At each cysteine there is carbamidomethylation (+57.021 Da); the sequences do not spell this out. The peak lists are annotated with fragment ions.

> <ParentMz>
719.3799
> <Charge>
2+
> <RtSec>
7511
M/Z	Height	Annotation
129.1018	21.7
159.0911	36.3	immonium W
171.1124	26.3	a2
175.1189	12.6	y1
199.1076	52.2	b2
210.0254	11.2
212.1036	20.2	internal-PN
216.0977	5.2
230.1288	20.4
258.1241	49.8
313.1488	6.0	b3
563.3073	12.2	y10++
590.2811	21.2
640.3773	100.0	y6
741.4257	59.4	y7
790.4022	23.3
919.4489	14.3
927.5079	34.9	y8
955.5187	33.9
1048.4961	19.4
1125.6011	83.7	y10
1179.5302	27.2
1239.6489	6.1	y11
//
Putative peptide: TPNPTWTPPASIR - 99%
Formula: C65H100N18O19; Monoisotopic mass: 1436.7412 Da; Precursor error: +2.8 ppm; Share of listed intensity explained: 64%; Bonds covered: 6 of 12; Protein match: L,D-TPase catalytic domain-containing protein (PP_2320, Q88KH0); Location: 144-156; Measured neutral mass: 1436.745 Da; Stretches of unproven order: T1-P2, P4-T5, P8-I12

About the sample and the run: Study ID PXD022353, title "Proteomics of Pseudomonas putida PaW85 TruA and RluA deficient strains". organism=Pseudomonas putida KT2440. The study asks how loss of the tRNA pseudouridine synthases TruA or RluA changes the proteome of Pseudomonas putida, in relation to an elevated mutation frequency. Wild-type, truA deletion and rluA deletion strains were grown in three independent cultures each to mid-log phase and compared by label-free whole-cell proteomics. Proteins were proteolysed with trypsin. The instrument was LTQ Orbitrap XL.